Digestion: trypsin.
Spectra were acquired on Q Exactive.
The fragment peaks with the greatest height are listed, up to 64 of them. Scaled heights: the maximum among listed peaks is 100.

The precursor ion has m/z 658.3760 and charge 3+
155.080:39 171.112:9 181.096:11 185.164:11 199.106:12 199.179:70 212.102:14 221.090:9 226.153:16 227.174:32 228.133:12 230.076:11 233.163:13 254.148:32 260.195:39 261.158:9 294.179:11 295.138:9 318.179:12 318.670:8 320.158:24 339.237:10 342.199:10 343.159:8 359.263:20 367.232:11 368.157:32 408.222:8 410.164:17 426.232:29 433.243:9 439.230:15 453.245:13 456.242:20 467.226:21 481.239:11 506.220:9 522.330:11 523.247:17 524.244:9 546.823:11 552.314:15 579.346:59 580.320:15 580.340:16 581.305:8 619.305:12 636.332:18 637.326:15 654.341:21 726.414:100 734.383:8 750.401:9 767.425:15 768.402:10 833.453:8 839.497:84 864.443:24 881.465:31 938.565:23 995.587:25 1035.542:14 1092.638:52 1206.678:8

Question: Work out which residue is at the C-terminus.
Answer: K, lysine.

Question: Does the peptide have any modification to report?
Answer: Modifications to report: none.

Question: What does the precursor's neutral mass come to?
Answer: 1972.106 Da [(m/z − 1.00728) × 3].

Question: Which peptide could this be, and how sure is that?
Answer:
1. IIDNPTLNPGVIFGYVLK 99%

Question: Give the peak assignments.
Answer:
* 155.080 = int. PG
* 171.112 = int. PT-CO
* 181.096 = int. PT-H2O
* 199.106 = int. PT
* 199.179 = a2
* 212.102 = int. NP
* 221.090 = int. GY
* 227.174 = b2
* 228.133 = int. LN
* 230.076 = int. DN
* 233.163 = int. IF-CO
* 254.148 = int. PGV
* 260.195 = y2
* 261.158 = int. IF
* 318.179 = int. IFG
* 320.158 = int. GYV
* 342.199 = b3
* 343.159 = int. IDN
* 359.263 = y3
* 367.232 = int. PGVI
* 368.157 = int. FGY
* 426.232 = int. NPTL
* 433.243 = int. GYVL
* 456.242 = b4
* 467.226 = int. FGYV
* 481.239 = int. IFGY
* 522.330 = y4
* 546.823 = y10++
* 579.346 = y5
* 636.332 = b6-H2O
* 654.341 = b6
* 726.414 = y6
* 750.401 = b7-NH3
* 767.425 = b7
* 839.497 = y7
* 864.443 = b8-NH3
* 881.465 = b8
* 938.565 = y8
* 995.587 = y9
* 1035.542 = b10
* 1092.638 = y10
* 1206.678 = y11

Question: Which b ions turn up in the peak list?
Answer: b2, b3, b4, b6, b7, b8 and b10.

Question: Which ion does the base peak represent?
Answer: The ion y6 gives the peak at m/z 726.414; it corresponds to the last 6 residues (FGYVLK), charge 1+.

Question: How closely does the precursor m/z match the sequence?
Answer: m/z calculated: 658.3751. Resulting error: +1.4 ppm.

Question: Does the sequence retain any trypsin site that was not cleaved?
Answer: It has none.